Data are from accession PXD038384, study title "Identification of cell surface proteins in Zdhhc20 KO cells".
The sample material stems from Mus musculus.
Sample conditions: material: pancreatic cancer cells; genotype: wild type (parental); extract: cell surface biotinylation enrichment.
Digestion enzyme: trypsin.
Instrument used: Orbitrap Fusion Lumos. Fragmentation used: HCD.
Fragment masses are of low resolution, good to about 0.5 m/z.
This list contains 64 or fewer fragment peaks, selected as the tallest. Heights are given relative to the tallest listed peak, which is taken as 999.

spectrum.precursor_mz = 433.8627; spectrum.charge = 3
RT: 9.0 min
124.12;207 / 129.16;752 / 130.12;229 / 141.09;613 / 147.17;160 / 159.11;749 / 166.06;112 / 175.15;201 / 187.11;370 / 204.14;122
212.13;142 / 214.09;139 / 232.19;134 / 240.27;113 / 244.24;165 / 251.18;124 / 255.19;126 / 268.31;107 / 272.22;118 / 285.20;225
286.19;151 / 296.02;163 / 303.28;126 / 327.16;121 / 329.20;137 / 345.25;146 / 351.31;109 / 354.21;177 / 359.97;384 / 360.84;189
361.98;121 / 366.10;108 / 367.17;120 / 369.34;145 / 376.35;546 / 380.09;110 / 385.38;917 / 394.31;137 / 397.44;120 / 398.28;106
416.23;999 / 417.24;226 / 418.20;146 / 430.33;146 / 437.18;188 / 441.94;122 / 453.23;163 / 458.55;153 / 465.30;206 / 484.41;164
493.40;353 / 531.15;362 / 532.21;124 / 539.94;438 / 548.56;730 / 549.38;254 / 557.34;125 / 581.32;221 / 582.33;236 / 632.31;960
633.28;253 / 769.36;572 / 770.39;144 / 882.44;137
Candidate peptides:
1. GEQCIHTDSGPR [near certain]
Mods: none; Chemical formula: C51H82N18O20S; Share of listed intensity explained: 44%; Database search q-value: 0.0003; Species: Mus musculus; Observed mass: 1298.566 Da
Peak labels: 159.11: a2, 175.15: y1, 187.11: b2, 255.19: y2-NH3, 272.22: y2, 329.20: y3, 376.35: b7-H2O^2 or y7-H2O^2, 385.38: y7^2 or b7^2, 416.23: y4, 417.24: y4 M+1, 441.94: y8^2, 493.40: y9^2, 531.15: b5 or y5, 557.34: y10^2, 632.31: y6, 633.28: y6 M+1, 769.36: y7 or b7, 882.44: y8